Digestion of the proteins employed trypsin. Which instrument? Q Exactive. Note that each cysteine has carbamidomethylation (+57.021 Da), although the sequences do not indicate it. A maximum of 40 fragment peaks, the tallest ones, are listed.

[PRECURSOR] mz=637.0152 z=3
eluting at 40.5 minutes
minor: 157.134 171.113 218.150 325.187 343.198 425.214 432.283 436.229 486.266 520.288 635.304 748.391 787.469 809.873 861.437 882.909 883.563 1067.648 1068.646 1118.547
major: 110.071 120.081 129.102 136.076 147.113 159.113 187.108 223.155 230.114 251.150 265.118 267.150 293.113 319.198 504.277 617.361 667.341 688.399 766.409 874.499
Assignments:
| m/z | ion |
|---|---|
| 147.113 | y1+ +K |
| 218.150 | y2+ +A |
| 319.198 | y3+ +T |
| 504.277 | y5+ +GQ |
| 617.361 | y6+ +L |
| 688.399 | y7+ +A |
| 787.469 | y8+ +V |
| 874.499 | y9+ +S |
| 293.113 | b2+ +YE |
| 635.304 | b5+ +LTQ |
| 748.391 | b6+ +L |
| 129.102 | y1-H2O+ |
| 486.266 | y5-H2O+ |
| 265.118 | a2+ |
| 159.113 | internal SV-CO |
| 171.113 | internal VA |
| 187.108 | internal SV |
| 230.114 | internal TQ |
| 325.187 | internal LTQ-H2O |
| 343.198 | internal LTQ |
| 136.076 | immonium Y |
Peptide: YELTQLTSVSVALGQTAK
Chance of being right: 99%
Modifications: none; Molecular formula: C84H141N21O29; Monoisotopic mass: 1908.0204 Da; Cleavages seen: 11 of 17; Neutral mass: 1908.024 Da; Cleavage: one end was not made by the enzyme